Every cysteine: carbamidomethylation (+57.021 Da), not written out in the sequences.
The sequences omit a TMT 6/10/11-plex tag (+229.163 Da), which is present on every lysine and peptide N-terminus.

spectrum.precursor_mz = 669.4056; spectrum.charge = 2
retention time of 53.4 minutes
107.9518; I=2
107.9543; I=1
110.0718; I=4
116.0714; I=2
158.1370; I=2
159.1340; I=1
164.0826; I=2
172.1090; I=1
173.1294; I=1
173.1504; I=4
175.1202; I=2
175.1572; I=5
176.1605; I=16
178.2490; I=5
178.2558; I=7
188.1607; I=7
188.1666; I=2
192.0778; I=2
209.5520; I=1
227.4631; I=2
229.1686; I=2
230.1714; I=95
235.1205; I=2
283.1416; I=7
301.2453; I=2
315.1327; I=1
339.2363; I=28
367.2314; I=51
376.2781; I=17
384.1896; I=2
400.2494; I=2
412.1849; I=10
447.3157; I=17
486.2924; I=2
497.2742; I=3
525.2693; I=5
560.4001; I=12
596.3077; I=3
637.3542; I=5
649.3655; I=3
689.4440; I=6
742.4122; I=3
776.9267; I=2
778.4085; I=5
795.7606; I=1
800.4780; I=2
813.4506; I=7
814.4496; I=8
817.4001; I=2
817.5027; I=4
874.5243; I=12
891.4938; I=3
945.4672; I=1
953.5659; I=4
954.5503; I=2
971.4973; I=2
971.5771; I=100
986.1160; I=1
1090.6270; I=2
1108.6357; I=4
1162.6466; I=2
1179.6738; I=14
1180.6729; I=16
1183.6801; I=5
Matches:
* HPGQELAK (secure)
Mods: only the fixed ones
Formula: C54[13C]8H102N14[15N]2O16
Error: +7.3 ppm
Cleavages seen: 7 of 7
Taxon: Desulfitobacterium hafniense
Precursor neutral mass: 1336.797 Da
Ion assignments:
107.9518; I=2 none
107.9543; I=1 none
110.0718; I=4 immonium H
116.0714; I=2 none
158.1370; I=2 none
159.1340; I=1 none
164.0826; I=2 none
172.1090; I=1 none
173.1294; I=1 none
173.1504; I=4 none
175.1202; I=2 none
175.1572; I=5 none
176.1605; I=16 none
178.2490; I=5 none
178.2558; I=7 none
188.1607; I=7 none
188.1666; I=2 none
192.0778; I=2 none
209.5520; I=1 none
227.4631; I=2 none
229.1686; I=2 none
230.1714; I=95 tag ion
235.1205; I=2 none
283.1416; I=7 PGQ internal
301.2453; I=2 none
315.1327; I=1 GQE internal
339.2363; I=28 a1
367.2314; I=51 b1
376.2781; I=17 y1
384.1896; I=2 none
400.2494; I=2 y5-H2O(2+)
412.1849; I=10 PGQE internal
447.3157; I=17 y2
486.2924; I=2 y7(2+)
497.2742; I=3 none
525.2693; I=5 PGQEL internal
560.4001; I=12 y3
596.3077; I=3 PGQELA internal
637.3542; I=5 none
649.3655; I=3 b4
689.4440; I=6 y4
742.4122; I=3 none
776.9267; I=2 none
778.4085; I=5 b5
795.7606; I=1 none
800.4780; I=2 y5-NH3
813.4506; I=7 none
814.4496; I=8 none
817.4001; I=2 none
817.5027; I=4 y5
874.5243; I=12 y6
891.4938; I=3 b6
945.4672; I=1 none
953.5659; I=4 y7-H2O
954.5503; I=2 y7-NH3
971.4973; I=2 none
971.5771; I=100 y7
986.1160; I=1 none
1090.6270; I=2 none
1108.6357; I=4 none
1162.6466; I=2 none
1179.6738; I=14 none
1180.6729; I=16 none
1183.6801; I=5 none

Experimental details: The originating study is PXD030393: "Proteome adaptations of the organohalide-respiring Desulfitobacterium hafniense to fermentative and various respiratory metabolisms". Organism(s): Desulfitobacterium hafniense DCB-2. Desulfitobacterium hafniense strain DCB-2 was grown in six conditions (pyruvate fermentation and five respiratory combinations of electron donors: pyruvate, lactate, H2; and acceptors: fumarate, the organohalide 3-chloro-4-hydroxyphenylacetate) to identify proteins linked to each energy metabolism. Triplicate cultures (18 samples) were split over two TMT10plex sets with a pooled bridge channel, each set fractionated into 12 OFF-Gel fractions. Conditions of this sample: strain: DCB-2; material: cells; extract: OFF-Gel peptide fraction; fraction: 09. Protease used: trypsin. The mass spectrometer used was Orbitrap Fusion Lumos, with HCD as the fragmentation method.